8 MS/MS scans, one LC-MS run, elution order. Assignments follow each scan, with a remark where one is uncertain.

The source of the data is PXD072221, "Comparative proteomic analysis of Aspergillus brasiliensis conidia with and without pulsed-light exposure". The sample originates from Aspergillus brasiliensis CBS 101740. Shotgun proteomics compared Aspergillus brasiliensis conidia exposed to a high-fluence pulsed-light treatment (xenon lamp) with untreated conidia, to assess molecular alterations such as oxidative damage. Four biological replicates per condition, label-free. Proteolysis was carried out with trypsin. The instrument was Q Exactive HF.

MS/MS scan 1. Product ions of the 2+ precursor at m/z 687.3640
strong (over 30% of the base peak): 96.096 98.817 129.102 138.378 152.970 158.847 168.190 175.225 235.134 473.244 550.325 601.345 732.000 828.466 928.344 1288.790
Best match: DASTGINLKPSNR at M+1 - 0.90
Chemical formula: C56H97N19O21 | Bonds covered: 4 of 12 | Order not fixed by the main ion series: D1-S3, T4-I6, N7-L8, P10-R13
What each peak is:
473.244,y4
550.325,y10(2+)
601.345,y5
828.466,y7

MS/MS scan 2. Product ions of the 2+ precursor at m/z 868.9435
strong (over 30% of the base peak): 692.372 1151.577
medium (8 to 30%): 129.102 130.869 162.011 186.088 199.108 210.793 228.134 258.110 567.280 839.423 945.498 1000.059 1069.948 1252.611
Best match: GLGAGQTPQSFPGIYRS at M+1 - 0.90
Chemical formula: C77H118N22O24 | Bonds covered: 4 of 16 | Order not fixed by the main ion series: G1-G3, A4-Q6, P8-F11, P12-S17
What each peak is:
186.088,internal GQ
199.108,internal TP
228.134,b3
567.280,b7-H2O
692.372,y6
1151.577,y10
1252.611,y11

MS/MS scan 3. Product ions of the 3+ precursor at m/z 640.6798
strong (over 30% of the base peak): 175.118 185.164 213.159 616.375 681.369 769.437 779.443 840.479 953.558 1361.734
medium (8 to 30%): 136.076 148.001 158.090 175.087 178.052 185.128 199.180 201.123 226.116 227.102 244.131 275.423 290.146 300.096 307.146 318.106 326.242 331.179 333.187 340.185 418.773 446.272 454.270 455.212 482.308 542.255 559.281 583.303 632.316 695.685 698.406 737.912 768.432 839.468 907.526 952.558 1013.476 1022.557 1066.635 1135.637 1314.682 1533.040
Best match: KW[Oxidation]DIPELDKYGIISAR - 0.70; or none of these - 0.30
What each peak is:
136.076,imm Y
158.090,y1-NH3
175.118,y1
201.123,internal IS
227.102,internal PE
318.106,internal W[Oxidation]D
331.179,b2
333.187,y3
340.185,internal IPE
446.272,y4
454.270,y8(2+)
455.212,internal DIPE
542.255,b4-NH3
559.281,b4
583.303,internal PELDK
616.375,y6
681.369,y12(2+)
737.912,y13(2+)
779.443,y7
907.526,y8
1013.476,b8
1022.557,y9
1135.637,y10
1361.734,y12

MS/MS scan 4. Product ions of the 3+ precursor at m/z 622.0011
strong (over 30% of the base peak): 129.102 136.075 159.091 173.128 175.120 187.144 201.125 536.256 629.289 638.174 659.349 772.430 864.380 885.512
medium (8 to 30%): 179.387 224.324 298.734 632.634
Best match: FVM[Oxidation]AAVNDIIIQENLR at M+2 - 0.90
Chemical formula: C82H136N22O25S | Bonds covered: 6 of 15 | Order not fixed by the main ion series: F1-A5, V6-D8, Q12-L15
What each peak is:
175.120,y1
536.256,b5
659.349,y5
772.430,y6
864.380,b8
885.512,y7

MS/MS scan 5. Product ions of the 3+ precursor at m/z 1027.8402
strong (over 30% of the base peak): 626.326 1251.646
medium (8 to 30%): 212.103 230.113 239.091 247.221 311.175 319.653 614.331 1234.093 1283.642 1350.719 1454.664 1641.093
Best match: AGTVWVNSYNM[Oxidation]LSYQVPFGGFKESGIGR at M+1 - 0.60; or none of these - 0.40
What each peak is:
212.103,b3-H2O
230.113,b3
311.175,b4-H2O
614.331,b6
626.326,y12(2+)
1234.093,y22(2+)
1251.646,y12
1283.642,y23(2+)
1350.719,y13

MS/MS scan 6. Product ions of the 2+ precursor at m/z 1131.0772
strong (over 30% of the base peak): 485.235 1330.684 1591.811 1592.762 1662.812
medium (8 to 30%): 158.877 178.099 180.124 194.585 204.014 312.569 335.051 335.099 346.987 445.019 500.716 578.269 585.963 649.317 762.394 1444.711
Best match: DAINAIAFNPAAETVLATGSADK at M+1 - 0.90
Chemical formula: C98H158N26O35 | Bonds covered: 8 of 22 | Order not fixed by the main ion series: D1-A5, P10-V15, T18-K23
What each peak is:
485.235,b5
578.269,y6
649.317,y7
762.394,y8
1330.684,y14
1444.711,y15
1591.811,y16
1662.812,y17

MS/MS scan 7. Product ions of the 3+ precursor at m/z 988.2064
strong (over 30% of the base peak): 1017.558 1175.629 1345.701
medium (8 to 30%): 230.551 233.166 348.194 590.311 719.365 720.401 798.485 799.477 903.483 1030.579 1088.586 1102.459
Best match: ALYLEELALSKQQQGLSAPTTLMWLR at M+2 - 0.90
Chemical formula: C134H218N34O39S | Bonds covered: 7 of 25 | Order not fixed by the main ion series: A1-Y3, L4-E5, L7-A8, L9-L16, P19-R26
What each peak is:
348.194,b3
590.311,b5
719.365,b6
903.483,b8
1017.558,y8
1088.586,y9
1175.629,y10

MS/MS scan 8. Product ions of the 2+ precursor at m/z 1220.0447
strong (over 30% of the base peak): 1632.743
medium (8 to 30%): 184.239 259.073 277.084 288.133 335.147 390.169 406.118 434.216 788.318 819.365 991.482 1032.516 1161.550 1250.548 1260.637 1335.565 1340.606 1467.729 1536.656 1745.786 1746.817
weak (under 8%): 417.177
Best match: TWEM[Oxidation]ELPC[Carbamidomethyl]DVEGWIEIVC[Carbamidomethyl]R at M+1 - 0.90
Chemical formula: C106H160N26O34S3 | Bonds covered: 7 of 18 | Order not fixed by the main ion series: T1-W2, M4-L6, P7-D9, V10-E11, G12-I16, C18-R19
What each peak is:
259.073,internal EM[Oxidation]-H2O
277.084,internal EM[Oxidation]
288.133,b2
335.147,y2
390.169,internal M[Oxidation]EL
417.177,b3
434.216,y3
788.318,b6-H2O
1032.516,y8
1260.637,y10
1632.743,y13